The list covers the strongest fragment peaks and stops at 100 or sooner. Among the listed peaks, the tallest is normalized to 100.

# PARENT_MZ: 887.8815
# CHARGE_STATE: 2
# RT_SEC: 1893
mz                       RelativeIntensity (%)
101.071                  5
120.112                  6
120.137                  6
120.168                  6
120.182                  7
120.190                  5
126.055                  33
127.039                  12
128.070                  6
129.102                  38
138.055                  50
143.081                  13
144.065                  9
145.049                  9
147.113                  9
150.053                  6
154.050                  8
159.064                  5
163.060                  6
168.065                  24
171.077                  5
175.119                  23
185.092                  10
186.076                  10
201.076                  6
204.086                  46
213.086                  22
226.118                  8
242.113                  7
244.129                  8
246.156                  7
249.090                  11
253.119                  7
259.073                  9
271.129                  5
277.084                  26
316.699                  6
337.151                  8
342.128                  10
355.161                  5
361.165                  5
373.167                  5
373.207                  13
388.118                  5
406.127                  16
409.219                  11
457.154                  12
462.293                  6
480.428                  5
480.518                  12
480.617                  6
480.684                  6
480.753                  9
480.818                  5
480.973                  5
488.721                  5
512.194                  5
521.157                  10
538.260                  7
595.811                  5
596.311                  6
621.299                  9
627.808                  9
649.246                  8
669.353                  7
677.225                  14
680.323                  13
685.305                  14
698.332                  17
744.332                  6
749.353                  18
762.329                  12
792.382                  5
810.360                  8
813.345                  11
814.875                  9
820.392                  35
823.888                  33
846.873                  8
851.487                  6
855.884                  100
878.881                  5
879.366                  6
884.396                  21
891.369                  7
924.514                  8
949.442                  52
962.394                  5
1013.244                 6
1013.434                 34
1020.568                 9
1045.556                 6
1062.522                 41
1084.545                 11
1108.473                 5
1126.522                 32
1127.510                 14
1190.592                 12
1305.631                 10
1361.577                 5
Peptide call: M(+15.99)EEDKLEAQM(+15.99)EYAR
Estimated probability: 0.99
Close rivals: none found
Modifications: oxidation on M1 and oxidation on M10; Precursor mass error: -3.7 ppm; Share of listed intensity explained: 44%; Bonds covered: 12 of 13; Neutral mass: 1773.748 Da
Fragment annotation:
- y1, 175.119
- y2, 246.156
- y3, 409.219
- y4, 538.260
- y5, 685.305
- y6, 813.345
- y7, 884.396
- y8, 1013.434
- y9, 1126.522
- y10++, 627.808
- b2, 277.084
- b3, 406.127
- b4, 521.157
- b5, 649.246
- b6, 762.329
- b7, 891.369
- y5-CH4SO, 621.299
- y6-CH4SO, 749.353
- y7-CH4SO, 820.392
- y9-CH4SO, 1062.522
- y10-CH4SO++, 595.811
- b2-CH4SO, 213.086
- b2-H2O, 259.073
- b3-CH4SO, 342.128
- b3-H2O, 388.118
- b4-CH4SO, 457.154
- b6-CH4SO, 698.332
- b6-H2O, 744.332
- a2, 249.090
- precursor-CH4SO++, 855.884
- precursor-H2O++, 878.881
- precursor-NH3++, 879.366
- Q immonium, 101.071
- y10-CH4SO++ iso1, 596.311

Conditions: Sample: Drosophila melanogaster. enzyme=trypsin. Spectra were recorded on Q Exactive using HCD fragmentation.